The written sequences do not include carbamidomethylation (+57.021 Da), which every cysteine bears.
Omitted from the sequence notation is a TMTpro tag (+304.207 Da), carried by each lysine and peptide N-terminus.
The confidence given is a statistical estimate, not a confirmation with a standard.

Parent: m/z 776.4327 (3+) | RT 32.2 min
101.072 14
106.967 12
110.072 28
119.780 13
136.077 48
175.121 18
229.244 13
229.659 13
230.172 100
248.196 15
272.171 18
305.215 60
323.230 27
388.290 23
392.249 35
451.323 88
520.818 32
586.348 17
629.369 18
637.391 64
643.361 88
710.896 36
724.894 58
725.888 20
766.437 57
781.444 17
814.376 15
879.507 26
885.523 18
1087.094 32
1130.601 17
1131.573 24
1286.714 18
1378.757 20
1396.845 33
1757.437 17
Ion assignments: 451.323 [y1 +K]; 637.391 [y3 +GE]; 766.437 [y4 +E]; 879.507 [y5 +I]; 392.249 [b1 +S]; 520.818 [b4(2+) +KSE]; 643.361 [b6(2+) +MN]; 724.894 [b7(2+) +Y]; 781.444 [b8(2+) +I]; 136.077 [immonium Y]; 305.215 [tag ion]
Best candidate: SKSEMNYIEGEK, probability 99%
Molecular formula: C83[13C]21H170N18[15N]6O32S
Precursor error: +4.4 ppm
Matched intensity: 50%
Bond coverage: 7 of 11
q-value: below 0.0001
Source protein: Sorbin and SH3 domain-containing protein 1 (Sorbs1, Q62417)
Species: Mus musculus

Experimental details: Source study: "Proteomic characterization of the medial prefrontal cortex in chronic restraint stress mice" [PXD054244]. The sample is from Mus musculus. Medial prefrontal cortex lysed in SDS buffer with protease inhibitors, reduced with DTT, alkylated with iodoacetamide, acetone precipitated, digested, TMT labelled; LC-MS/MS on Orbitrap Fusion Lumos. The sample: material: medial prefrontal cortex. The digestion used trypsin. Instrument used: Orbitrap Fusion Lumos.